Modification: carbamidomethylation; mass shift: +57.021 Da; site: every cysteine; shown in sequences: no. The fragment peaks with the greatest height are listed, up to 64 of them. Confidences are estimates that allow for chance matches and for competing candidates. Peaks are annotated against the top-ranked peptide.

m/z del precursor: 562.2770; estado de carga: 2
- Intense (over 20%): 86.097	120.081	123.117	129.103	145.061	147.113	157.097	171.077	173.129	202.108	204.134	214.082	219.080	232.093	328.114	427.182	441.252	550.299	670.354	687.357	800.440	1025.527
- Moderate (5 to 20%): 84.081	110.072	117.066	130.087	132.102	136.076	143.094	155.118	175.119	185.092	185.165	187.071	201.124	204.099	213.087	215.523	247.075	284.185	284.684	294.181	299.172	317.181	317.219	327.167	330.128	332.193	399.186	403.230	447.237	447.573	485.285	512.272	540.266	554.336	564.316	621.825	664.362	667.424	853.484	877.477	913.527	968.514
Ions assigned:
147.113 y1 +K
204.134 y2 +G
317.219 y3 +L
664.362 y6 +EAF
877.477 y9 +GGV
247.075 b2 +DM
129.103 y1-H2O
130.087 y1-NH3
219.080 a2
84.081 imm. K-NH3
86.097 imm. L/I
120.081 imm. F
Putative peptide: DMGGVEAFLGK 99%
Modifications: none | Monoisotopic mass: 1122.5379 Da | Precursor mass error: +1.3 ppm | Cleavages seen: 5 of 10 | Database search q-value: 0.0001 | Precursor neutral mass: 1122.539 Da | Order not shown by the fragments: D1-M2, G3-V5, E6-F8
Likely also present: SGSLPDDVLLHFAGAGK, 3+, precursor 561.96. Ions: b2 145.061, b3 232.093, y4 332.193, y5 403.230, y6 550.299, y7 687.357, y8 800.440, y9 913.527

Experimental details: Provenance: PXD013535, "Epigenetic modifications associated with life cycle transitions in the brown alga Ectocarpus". This one is from Ectocarpus siliculosus. Histones acid-extracted from isolated nuclei, TCA-precipitated, separated on 14% SDS-PAGE; bands excised and digested with trypsin/LysC (or chymotrypsin, ArgC, elastase); nanoLC-MS/MS on Q Exactive HF-X or TripleTOF 6600, Mascot search. Sample details: strain: Ec32; material: histones from isolated nuclei; extract: acid-extracted histones, SDS-PAGE gel band, protease digest. enzyme=trypsin. Spectra were acquired by HCD fragmentation; the instrument was Q Exactive HF-X.